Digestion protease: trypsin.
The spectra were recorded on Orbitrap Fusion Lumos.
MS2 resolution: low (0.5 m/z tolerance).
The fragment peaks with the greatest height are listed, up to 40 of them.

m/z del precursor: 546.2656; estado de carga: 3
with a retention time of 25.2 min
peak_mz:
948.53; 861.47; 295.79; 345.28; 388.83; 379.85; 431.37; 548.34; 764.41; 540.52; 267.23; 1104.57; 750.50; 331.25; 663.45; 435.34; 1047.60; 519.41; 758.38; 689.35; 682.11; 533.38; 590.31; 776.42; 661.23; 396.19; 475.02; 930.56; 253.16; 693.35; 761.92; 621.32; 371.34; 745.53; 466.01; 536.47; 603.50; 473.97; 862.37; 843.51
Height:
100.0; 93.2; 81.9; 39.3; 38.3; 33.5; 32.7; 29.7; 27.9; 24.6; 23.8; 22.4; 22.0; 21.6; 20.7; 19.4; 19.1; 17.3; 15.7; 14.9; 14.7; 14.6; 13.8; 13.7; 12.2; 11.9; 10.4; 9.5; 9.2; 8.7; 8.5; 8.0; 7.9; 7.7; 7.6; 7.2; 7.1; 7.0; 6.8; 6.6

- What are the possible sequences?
  HGSNHGVSPTDLPYR (0.99)

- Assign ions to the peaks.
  {"y3": 435.34, "y4": 548.34, "y5": 663.45, "y6": 764.41, "y7": 861.47, "y7^2": 431.37, "y8": 948.53, "y8^2": 475.02, "y9": 1047.60, "y10": 1104.57, "y11^2": 621.32, "y14^2": 750.50, "b4": 396.19, "b5": 533.38, "b5^2": 267.23, "b6": 590.31, "b6^2": 295.79, "b7": 689.35, "b7^2": 345.28, "b8": 776.42, "b8^2": 388.83, "y7-H2O": 843.51, "y8-H2O": 930.56, "y8-H2O^2": 466.01, "b8-H2O": 758.38, "b8-H2O^2": 379.85, "b11-H2O^2": 536.47, "precursor-H2O^3": 540.52, "y7 M+1": 862.37}

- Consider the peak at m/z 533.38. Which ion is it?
  Ion: b5. m/z: 533.38. Corresponds to the first 5 residues (HGSNH), charge 1+.